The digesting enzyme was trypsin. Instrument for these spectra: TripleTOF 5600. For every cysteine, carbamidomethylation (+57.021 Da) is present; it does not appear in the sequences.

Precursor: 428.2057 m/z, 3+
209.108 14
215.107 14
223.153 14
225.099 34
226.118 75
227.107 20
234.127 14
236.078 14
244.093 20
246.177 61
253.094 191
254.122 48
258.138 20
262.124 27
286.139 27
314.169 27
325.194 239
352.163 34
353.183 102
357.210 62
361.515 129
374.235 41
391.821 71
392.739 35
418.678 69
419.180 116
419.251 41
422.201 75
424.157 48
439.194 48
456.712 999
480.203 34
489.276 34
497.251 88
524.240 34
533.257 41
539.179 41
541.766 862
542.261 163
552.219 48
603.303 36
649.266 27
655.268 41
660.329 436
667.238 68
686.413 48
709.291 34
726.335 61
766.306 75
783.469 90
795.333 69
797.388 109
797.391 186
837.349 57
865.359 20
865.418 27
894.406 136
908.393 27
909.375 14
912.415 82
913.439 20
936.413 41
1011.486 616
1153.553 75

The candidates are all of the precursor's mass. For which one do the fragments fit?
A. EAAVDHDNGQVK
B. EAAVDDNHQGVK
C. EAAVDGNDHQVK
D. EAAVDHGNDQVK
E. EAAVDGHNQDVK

Best fit: D

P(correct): 99%
Annotated peaks: 225.099: internal-DH-CO | 244.093: internal-DQ | 246.177: y2 | 253.094: internal-DH | 286.139: internal-AVD | 352.163: internal-VDH | 353.183: b4-H2O | 357.210: y3-NH3 | 361.515: y10(3+) | 374.235: y3 | 422.201: precursor-H2O(3+) | 424.157: internal-DHGN | 456.712: y8(2+) | 489.276: y4 | 533.257: y10-NH3(2+) | 541.766: y10(2+) | 603.303: y5 | 660.329: y6 | 797.391: y7 | 894.406: y8-H2O | 909.375: b9 | 912.415: y8 | 1011.486: y9 | 1153.553: y11